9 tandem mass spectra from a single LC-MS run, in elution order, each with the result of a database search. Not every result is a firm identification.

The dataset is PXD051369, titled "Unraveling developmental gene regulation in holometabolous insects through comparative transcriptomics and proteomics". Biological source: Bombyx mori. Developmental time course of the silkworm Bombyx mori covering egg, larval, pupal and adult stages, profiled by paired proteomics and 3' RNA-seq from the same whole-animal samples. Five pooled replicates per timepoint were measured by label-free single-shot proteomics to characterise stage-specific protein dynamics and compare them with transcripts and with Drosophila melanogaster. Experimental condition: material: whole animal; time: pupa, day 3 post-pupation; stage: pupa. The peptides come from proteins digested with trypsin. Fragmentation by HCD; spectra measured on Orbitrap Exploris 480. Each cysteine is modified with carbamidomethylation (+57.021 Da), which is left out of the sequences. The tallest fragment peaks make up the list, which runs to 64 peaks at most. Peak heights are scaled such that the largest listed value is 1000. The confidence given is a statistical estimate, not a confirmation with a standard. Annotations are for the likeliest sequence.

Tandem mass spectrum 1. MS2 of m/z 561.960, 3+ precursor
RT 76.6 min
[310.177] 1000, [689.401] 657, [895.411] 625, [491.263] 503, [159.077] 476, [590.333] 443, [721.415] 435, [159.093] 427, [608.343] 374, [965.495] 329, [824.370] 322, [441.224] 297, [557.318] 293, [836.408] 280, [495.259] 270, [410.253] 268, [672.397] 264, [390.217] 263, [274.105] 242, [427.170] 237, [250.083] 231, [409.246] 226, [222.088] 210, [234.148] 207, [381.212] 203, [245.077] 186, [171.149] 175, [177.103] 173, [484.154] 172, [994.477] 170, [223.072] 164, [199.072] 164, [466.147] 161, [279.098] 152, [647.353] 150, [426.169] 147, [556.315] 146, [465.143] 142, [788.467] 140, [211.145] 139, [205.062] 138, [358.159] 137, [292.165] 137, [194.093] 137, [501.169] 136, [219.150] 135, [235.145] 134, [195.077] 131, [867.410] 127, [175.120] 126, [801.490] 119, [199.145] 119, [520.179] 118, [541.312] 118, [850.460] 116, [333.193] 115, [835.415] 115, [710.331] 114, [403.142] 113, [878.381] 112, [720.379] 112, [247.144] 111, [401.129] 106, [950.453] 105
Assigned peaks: 333.193 y2; 390.217 y3; 491.263 y4; 590.333 y5; 689.401 y6; 788.467 y7; 441.224 b4; 710.331 b7; 824.370 b8; 895.411 b9; 994.477 b10; 878.381 b9-NH3; 177.103 a2; 867.410 a9; 159.093 W immonium
Proposed sequence: GFVHPGDNAVVVTGWK selected as M+1 99%
Modified residues: none
Backbone bonds with an ion: 9 of 15

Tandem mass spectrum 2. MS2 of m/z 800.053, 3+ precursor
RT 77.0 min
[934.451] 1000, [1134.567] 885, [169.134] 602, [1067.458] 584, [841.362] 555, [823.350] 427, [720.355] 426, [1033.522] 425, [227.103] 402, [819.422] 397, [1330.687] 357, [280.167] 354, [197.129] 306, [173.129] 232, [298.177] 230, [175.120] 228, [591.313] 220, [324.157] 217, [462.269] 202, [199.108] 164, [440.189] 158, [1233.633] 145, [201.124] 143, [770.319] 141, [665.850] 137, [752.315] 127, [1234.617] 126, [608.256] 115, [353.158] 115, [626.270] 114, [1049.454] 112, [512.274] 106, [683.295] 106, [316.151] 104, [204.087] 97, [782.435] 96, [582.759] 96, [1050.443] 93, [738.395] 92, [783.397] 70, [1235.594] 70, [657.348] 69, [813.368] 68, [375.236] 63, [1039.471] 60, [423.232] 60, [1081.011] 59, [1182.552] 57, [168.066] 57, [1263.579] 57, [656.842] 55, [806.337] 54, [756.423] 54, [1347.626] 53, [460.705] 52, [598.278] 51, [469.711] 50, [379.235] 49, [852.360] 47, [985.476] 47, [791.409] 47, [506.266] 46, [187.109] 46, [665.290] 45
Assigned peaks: 175.120 y1; 375.236 y3; 462.269 y4; 591.313 y5; 720.355 y6; 819.422 y7; 934.451 y8; 1033.522 y9; 1134.567 y10; 1233.633 y11; 1330.687 y12; 665.850 y12²⁺; 353.158 b3; 440.189 b4; 626.270 b5; 683.295 b6; 770.319 b7; 841.362 b8; 469.711 b9²⁺; 1067.458 b10; 582.759 b11²⁺; 1263.579 b12; 656.842 y12-H2O²⁺; 608.256 b5-H2O; 752.315 b7-H2O; 823.350 b8-H2O; 460.705 b9-H2O²⁺; 1049.454 b10-H2O; 598.278 a5; 813.368 a8; 169.134 internal PV-CO; 173.129 internal VT-CO; 197.129 internal PV; 199.108 internal PE-CO; 201.124 internal VT; 227.103 internal PE; 280.167 internal PVT-H2O; 298.177 internal PVT; 316.151 internal TVD; 324.157 internal PEP; 512.274 internal PVTVD; 657.348 y12-H2O²⁺ M+1
Proposed sequence: NTHSWGSAPEPVTVDVEESSIR selected as M+1 99%
Modified residues: none
Backbone bonds with an ion: 18 of 21
Protein's organism: Bombyx mori

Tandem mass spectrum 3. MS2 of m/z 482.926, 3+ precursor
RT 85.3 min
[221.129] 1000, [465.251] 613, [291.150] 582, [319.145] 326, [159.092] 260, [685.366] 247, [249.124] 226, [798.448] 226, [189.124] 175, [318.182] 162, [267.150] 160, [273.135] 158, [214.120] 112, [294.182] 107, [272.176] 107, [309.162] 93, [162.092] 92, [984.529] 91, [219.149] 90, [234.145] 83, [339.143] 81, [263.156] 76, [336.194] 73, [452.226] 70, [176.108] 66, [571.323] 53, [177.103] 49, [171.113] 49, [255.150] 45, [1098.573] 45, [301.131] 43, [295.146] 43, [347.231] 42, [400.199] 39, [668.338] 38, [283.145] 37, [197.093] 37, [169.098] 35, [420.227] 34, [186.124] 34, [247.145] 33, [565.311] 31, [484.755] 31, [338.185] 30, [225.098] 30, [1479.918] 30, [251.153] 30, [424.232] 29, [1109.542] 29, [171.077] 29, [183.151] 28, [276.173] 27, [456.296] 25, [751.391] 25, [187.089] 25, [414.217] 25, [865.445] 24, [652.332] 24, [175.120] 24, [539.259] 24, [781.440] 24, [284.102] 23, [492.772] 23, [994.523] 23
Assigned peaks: 234.145 y2; 347.231 y3; 571.323 y5; 685.366 y6; 798.448 y7; 984.529 y8; 492.772 y8²⁺; 1098.573 y9; 249.124 b2; 668.338 y6-NH3; 221.129 a2; 338.185 internal SHL; 339.143 internal NSH; 400.199 internal VNW; 414.217 internal NWI; 452.226 internal INSH; 159.092 W immonium
Proposed sequence: TFVNWINSHLSK selected as M+1 99%
Modified residues: none
Backbone bonds with an ion: 8 of 11

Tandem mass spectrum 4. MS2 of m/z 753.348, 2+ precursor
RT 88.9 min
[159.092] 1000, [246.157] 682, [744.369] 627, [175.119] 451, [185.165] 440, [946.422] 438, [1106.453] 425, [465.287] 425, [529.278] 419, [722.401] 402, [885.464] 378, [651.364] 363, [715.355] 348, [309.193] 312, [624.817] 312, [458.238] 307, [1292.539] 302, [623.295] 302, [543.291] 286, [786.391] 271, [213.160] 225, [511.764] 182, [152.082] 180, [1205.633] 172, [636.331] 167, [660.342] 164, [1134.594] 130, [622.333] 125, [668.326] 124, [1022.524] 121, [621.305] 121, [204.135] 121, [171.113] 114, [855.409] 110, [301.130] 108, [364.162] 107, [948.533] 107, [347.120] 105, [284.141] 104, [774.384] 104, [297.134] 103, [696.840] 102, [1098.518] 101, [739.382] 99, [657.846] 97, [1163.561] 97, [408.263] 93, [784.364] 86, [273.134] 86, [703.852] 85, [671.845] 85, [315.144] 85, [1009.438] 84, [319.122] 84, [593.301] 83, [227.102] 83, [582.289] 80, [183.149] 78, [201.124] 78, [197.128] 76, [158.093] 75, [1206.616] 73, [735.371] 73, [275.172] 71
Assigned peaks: 175.119 y1; 246.157 y2; 458.238 y4; 529.278 y5; 715.355 y6; 786.391 y7; 946.422 y8; 1106.453 y9; 1292.539 y10; 213.160 b2; 158.093 y1-NH3; 185.165 a2; 319.122 internal WC-CO; 347.120 internal WC; 159.092 W immonium
Proposed sequence: IVWCCAWAPDAR selected as M+1 99%
Modified residues: only the fixed ones
Backbone bonds with an ion: 9 of 11
Protein's organism: Bombyx mori

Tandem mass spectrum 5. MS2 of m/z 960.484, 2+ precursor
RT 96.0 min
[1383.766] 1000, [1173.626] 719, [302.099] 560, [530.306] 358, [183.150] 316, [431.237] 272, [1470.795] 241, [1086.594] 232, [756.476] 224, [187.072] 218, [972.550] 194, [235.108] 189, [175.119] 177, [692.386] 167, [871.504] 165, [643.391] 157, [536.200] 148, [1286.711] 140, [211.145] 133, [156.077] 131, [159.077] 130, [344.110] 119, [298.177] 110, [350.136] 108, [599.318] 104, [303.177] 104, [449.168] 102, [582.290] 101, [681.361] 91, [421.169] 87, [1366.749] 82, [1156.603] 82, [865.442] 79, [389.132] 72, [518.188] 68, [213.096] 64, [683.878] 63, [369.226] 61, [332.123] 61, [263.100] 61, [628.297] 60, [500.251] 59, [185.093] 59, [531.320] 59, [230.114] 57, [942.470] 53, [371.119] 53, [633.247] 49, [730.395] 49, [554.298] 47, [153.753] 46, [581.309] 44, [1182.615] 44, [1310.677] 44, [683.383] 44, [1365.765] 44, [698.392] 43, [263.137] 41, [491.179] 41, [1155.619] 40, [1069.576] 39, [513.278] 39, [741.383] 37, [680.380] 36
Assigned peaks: 175.119 y1; 303.177 y2; 431.237 y3; 530.306 y4; 643.391 y5; 756.476 y6; 871.504 y7; 972.550 y8; 1086.594 y9; 1173.626 y10; 1286.711 y11; 1383.766 y12; 692.386 y12²⁺; 1470.795 y13; 187.072 b2; 302.099 b3; 449.168 b4; 536.200 b5; 513.278 y4-NH3; 1069.576 y9-NH3; 1155.619 y10-H2O; 1156.603 y10-NH3; 1365.765 y12-H2O; 1366.749 y12-NH3; 683.383 y12-H2O²⁺; 683.878 y12-NH3²⁺; 518.188 b5-H2O; 159.077 a2; 183.150 internal PI-CO; 185.093 internal SP; 211.145 internal PI; 235.108 internal FS; 298.177 internal SPI; 332.123 internal DFS-H2O; 350.136 internal DFS; 628.297 internal PISNTD
Proposed sequence: DADFSPISNTDLIVQQR selected as M+1 99%
Modified residues: none
Backbone bonds with an ion: 15 of 16
Protein's organism: Bombyx mori

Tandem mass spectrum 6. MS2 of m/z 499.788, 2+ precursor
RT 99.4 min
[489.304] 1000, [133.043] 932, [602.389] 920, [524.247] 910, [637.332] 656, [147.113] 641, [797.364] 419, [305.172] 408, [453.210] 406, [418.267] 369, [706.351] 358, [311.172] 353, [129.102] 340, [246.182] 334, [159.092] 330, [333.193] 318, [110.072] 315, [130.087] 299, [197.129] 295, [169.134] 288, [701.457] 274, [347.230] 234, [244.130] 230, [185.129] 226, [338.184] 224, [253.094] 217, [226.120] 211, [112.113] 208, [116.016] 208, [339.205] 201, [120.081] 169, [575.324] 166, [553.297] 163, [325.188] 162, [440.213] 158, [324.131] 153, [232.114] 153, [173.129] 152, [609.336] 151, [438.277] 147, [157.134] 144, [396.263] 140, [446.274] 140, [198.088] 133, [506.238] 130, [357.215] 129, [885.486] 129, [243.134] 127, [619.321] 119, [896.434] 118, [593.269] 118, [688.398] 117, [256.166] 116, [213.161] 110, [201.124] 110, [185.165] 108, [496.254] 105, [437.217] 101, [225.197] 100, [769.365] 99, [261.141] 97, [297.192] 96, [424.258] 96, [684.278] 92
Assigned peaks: 147.113 y1; 333.193 y2; 446.274 y3; 575.324 y4; 688.398 y5; 197.129 b2; 311.172 b3; 424.258 b4; 553.297 b5; 129.102 y1-H2O; 130.087 y1-NH3; 112.113 a1; 169.134 a2; 396.263 a4; 159.092 W immonium
Proposed sequence: (+26.02)-LGNIELWK 75%

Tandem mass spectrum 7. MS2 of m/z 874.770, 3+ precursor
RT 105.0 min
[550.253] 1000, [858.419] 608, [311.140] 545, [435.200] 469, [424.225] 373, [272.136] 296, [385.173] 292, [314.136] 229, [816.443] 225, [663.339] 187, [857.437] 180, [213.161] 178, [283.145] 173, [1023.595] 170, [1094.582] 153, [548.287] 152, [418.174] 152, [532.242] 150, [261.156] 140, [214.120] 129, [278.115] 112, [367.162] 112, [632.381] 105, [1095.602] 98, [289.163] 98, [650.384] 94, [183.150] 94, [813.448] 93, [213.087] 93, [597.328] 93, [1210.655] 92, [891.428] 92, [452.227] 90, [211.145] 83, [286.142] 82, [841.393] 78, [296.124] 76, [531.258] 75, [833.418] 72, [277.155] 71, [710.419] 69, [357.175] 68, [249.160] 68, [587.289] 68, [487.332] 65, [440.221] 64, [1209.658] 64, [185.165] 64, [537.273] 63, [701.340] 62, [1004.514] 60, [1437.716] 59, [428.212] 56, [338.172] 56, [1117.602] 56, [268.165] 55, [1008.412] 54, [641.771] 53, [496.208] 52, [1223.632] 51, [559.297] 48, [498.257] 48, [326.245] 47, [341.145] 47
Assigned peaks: 261.156 y2; 487.332 y4; 650.384 y5; 813.448 y6; 1023.595 y8; 1209.658 y10; 1008.412 b9; 496.208 b9-NH3²⁺; 641.771 b12-NH3²⁺; 1210.655 y10 M+1
Proposed sequence: KSCHSSYGTFSGLDAPLYYLINK selected as M+1 85%
Modified residues: only the fixed ones
Backbone bonds with an ion: 7 of 22
Protein's organism: Bombyx mori

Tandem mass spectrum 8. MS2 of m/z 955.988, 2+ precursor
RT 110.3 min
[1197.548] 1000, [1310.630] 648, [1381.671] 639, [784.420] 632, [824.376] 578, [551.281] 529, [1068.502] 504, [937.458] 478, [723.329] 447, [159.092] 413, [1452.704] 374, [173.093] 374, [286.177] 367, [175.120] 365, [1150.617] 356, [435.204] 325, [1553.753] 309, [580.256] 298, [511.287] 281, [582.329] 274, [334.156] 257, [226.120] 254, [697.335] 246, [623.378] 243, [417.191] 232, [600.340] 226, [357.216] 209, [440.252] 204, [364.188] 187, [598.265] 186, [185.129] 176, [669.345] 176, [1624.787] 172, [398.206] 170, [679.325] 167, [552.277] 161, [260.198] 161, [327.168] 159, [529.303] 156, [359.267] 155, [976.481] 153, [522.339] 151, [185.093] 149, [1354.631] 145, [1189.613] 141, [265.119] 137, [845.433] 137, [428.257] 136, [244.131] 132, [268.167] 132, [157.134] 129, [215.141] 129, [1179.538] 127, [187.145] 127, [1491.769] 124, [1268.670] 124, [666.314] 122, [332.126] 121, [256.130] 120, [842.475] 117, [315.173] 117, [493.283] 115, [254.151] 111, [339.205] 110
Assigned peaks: 175.120 y1; 551.281 y5; 666.314 y6; 723.329 y7; 824.376 y8; 937.458 y9; 1068.502 y10; 1197.548 y11; 1310.630 y12; 1381.671 y13; 1452.704 y14; 1553.753 y15; 1624.787 y16; 173.093 b2; 286.177 b3; 357.216 b4; 529.303 b6; 600.340 b7; 842.475 b9; 1179.538 y11-H2O; 268.167 b3-H2O; 339.205 b4-H2O; 440.252 b5-H2O; 511.287 b6-H2O; 582.329 b7-H2O; 157.134 internal AI-CO; 185.129 internal AI; 187.145 internal LT-CO; 215.141 internal LT; 226.120 internal ATA-H2O; 244.131 internal ATA
Proposed sequence: TAIATAAIEMLTGDTSTSR selected as M+1 99%
Modified residues: none
Backbone bonds with an ion: 14 of 18
Protein's organism: Bombyx mori

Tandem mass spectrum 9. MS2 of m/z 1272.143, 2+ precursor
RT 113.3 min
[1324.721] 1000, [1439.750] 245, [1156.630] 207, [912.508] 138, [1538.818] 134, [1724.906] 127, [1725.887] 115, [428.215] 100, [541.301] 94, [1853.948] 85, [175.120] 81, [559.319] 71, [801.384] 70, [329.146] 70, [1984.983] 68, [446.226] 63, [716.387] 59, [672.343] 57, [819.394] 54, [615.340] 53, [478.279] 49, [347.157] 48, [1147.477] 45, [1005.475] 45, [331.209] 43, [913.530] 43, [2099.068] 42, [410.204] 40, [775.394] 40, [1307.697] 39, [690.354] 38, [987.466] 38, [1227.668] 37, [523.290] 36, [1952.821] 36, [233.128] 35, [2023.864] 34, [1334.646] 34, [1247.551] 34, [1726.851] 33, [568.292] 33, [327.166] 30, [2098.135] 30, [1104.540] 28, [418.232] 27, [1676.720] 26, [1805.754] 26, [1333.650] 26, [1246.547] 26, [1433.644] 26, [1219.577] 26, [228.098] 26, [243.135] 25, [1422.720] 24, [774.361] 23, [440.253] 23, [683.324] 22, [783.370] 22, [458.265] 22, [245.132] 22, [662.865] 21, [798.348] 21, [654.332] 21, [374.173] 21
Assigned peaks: 559.319 y5; 775.394 y7; 1333.650 y12; 243.135 b2; 1984.983 b18; 801.384 y15-NH3²⁺; 1334.646 y12 M+1
Proposed sequence: IEVNLQDIN(+0.98)GICLDAVSEGNIQK 20%; alternatively IEVNLQDINGICLDAVSEGNIQK selected as M+1 5%; alternatively IEVN(+0.98)LQDINGICLDAVSEGNIQK 5%